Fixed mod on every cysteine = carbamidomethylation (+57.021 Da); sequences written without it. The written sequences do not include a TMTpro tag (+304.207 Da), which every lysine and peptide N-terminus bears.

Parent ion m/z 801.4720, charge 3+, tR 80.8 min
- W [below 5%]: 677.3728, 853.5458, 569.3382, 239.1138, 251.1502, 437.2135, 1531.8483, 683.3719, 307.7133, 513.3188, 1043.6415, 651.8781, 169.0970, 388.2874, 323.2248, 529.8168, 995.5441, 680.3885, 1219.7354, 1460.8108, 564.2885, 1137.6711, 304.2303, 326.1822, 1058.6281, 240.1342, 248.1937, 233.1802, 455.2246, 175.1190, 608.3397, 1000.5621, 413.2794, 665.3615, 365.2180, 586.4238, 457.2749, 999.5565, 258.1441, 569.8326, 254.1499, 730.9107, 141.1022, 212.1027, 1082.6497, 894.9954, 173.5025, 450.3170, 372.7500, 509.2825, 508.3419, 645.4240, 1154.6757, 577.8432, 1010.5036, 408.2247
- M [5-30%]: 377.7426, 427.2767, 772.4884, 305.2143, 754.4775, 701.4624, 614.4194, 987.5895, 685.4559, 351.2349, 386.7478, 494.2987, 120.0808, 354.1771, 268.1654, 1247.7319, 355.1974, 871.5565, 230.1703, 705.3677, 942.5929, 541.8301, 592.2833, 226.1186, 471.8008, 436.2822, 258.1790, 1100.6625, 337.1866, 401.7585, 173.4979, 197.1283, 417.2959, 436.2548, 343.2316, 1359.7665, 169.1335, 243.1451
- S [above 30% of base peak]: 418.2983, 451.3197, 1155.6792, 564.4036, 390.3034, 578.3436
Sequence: IPVASVATGFPAGQTHLK [almost certain]
Molecular formula: C98[13C]14H182N24[15N]4O29
Monoisotopic mass: 2401.3979 Da
Precursor error: -1.5 ppm
Bond coverage: 15 of 17
Organism: Rattus norvegicus
Precursor neutral mass: 2401.394 Da
Annotation: 451.3197 [y1], 564.4036 [y2], 701.4624 [y3], 351.2349 [y3^2], 401.7585 [y4^2], 987.5895 [y6], 494.2987 [y6^2], 1058.6281 [y7], 529.8168 [y7^2], 1155.6792 [y8], 578.3436 [y8^2], 651.8781 [y9^2], 1359.7665 [y10], 680.3885 [y10^2], 1460.8108 [y11], 730.9107 [y11^2], 1531.8483 [y12], 894.9954 [y15^2], 418.2983 [b1], 614.4194 [b3], 685.4559 [b4], 772.4884 [b5], 871.5565 [b6], 942.5929 [b7], 1043.6415 [b8], 1100.6625 [b9], 1247.7319 [b10], 457.2749 [y5-17^2], 1137.6711 [y8-18], 569.3382 [y8-18^2], 569.8326 [y8-17^2], 754.4775 [b5-18], 853.5458 [b6-18], 1082.6497 [b9-18], 390.3034 [a1], 586.4238 [a3], 1219.7354 [a10], 141.1022 [PA-28 internal], 169.0970 [PA internal], 169.1335 [PV-28 internal], 197.1283 [PV internal], 226.1186 [PAG internal], 239.1138 [TH internal], 240.1342 [VAS-18 internal], 251.1502 [HL internal], 258.1441 [VAS internal], 268.1654 [PVA internal], 354.1771 [PAGQ internal], 355.1974 [PVAS internal], 455.2246 [PAGQT internal], 592.2833 [PAGQTH internal], 120.0808 [imm. F], 305.2143 [tag ion]

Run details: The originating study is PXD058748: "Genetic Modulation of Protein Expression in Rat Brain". Sample species: Rattus norvegicus. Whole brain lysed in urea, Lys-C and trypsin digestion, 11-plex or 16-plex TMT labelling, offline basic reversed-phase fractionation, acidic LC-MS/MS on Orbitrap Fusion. Experimental condition: material: whole brain. The peptides result from digestion with trypsin. Acquired on Orbitrap Fusion with HCD.